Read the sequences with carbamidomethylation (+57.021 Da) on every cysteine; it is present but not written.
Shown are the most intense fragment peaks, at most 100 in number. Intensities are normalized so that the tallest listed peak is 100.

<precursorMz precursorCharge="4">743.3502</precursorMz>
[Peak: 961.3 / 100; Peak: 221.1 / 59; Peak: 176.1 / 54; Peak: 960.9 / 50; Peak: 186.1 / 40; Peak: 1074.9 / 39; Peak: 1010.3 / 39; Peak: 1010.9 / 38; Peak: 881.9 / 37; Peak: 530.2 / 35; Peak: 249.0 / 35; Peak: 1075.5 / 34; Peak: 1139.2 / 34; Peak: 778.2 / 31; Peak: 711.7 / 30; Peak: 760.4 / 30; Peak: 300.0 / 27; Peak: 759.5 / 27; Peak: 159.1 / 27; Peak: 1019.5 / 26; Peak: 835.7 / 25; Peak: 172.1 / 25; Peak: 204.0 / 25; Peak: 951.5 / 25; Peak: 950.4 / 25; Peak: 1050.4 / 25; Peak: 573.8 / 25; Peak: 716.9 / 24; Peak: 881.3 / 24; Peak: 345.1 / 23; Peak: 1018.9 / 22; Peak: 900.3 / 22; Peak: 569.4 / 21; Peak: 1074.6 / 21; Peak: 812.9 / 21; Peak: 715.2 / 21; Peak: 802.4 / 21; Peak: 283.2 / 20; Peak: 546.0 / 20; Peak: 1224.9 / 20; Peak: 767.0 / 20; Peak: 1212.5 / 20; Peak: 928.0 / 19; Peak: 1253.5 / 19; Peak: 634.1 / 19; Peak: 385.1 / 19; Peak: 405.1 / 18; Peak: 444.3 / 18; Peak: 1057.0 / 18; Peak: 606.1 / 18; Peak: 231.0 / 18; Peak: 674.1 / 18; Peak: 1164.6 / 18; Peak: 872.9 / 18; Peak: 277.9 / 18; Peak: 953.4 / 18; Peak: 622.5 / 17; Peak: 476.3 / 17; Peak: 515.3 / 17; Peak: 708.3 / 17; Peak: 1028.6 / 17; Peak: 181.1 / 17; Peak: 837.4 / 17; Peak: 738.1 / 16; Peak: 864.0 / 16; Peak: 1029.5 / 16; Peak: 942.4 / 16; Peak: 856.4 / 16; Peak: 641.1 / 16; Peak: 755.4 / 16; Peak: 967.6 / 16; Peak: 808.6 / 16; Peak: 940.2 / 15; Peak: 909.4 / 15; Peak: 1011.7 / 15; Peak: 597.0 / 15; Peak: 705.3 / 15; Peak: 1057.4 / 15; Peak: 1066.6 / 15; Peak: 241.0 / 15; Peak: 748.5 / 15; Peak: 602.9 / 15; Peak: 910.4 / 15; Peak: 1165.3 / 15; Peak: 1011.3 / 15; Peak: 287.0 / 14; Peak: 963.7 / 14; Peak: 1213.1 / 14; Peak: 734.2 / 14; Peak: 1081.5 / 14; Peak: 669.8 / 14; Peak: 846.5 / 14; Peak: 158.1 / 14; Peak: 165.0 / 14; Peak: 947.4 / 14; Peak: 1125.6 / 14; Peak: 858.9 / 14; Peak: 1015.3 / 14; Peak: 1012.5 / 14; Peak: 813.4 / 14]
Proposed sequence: FTNANFQEVSAHTSSGKDVSETRGSEGK
Confidence: 0.99
Modifications: none
Elemental formula: C123H192N38O48
Monoisotopic mass: 2969.3751 Da
Precursor error: -1.2 ppm
Backbone bonds with an ion: 11 of 27
Protein match: Protein AF-10 (MLLT10, P55197)
Protein's organism: Homo sapiens
Measured neutral mass: 2969.372 Da
Residues the ladder does not order: F1-T2, N3-Q7, S10-A11, T13-K17, S20-E21, T22-E26, G27-K28
Labelled peaks: 186.1 y2-H2O, 204.0 y2, 221.1 a2, 231.0 b2-H2O, 249.0 b2, 345.1 b3-H2O, 530.2 b5-H2O, 734.2 y7, 812.9 y16++, 881.3 y17++, 950.4 y9, 960.9 y19++, 961.3 b18++, 1010.3 y20++, 1010.9 b19++, 1074.9 y21++, 1164.6 y11

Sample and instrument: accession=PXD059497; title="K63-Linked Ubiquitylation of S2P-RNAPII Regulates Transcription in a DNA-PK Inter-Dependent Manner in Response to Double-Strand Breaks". Source species: Homo sapiens. Experimental condition: strain: U2OS; material: cell lysate immunoprecipitate; treatment: neocarzinostatin; time: 2 h; antibody: S2P-RNAPII; extract: immunoprecipitation, on-bead digestion. Protease used: trypsin. The peptide ions were fragmented by HCD; the mass spectrometer was Orbitrap Fusion Lumos. Expect fragment mass errors of up to 0.5 m/z.